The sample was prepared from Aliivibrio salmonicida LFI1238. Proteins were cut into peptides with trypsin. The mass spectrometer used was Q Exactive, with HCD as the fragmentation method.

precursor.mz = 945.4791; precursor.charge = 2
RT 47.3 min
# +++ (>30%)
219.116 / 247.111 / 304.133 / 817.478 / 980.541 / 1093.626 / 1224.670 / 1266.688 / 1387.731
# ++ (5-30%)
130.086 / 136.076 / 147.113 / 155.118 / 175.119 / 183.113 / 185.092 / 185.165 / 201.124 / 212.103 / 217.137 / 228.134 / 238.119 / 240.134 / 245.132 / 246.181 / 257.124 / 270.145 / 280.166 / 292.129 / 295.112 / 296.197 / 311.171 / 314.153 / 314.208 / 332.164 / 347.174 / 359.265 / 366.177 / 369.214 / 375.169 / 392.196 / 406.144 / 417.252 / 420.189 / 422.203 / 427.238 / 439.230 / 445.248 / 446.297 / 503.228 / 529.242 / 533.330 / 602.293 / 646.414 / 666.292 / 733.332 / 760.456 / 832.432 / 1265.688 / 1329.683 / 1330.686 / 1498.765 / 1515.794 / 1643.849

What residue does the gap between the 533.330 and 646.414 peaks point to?
They sit 113.084 apart, and that matches leucine or isoleucine (L/I) (residue mass 113.084).

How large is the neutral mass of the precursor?
With 1.00728 as the proton mass, (m/z − 1.00728) × 2 = 1888.944 Da.

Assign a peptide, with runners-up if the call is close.
M(ox)VGAQYMLYGNLSSIVK
Confidence: 99%
Alternatives: nothing close

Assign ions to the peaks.
147.113 y1 +K, 246.181 y2 +V, 359.265 y3 +I, 446.297 y4 +S, 533.330 y5 +S, 646.414 y6 +L, 760.456 y7 +N, 817.478 y8 +G, 980.541 y9 +Y, 1093.626 y10 +L, 1224.670 y11 +M, 1387.731 y12 +Y, 1515.794 y13 +Q, 1643.849 y15 +GA, 247.111 b2 +M(ox)V, 304.133 b3 +G, 375.169 b4 +A, 503.228 b5 +Q, 666.292 b6 +Y, 130.086 y1-NH3, 1498.765 y13-NH3, 183.113 b2-CH4SO, 240.134 b3-CH4SO, 311.171 b4-CH4SO, 439.230 b5-CH4SO, 602.293 b6-CH4SO, 733.332 b7-CH4SO, 219.116 a2, 347.174 a4, 201.124 internal-LS, 228.134 internal-NL, 257.124 internal-GAQ, 292.129 internal-QY, 295.112 internal-YM, 420.189 internal-GAQY, 136.076 Y immonium
Probably co-isolated: MLSLIPTAEVPVTNM(ox)VR (2+), giving 175.119 y1, 245.132 b2, 332.164 b3, 445.248 b4, 832.432 y7, 1329.683 y12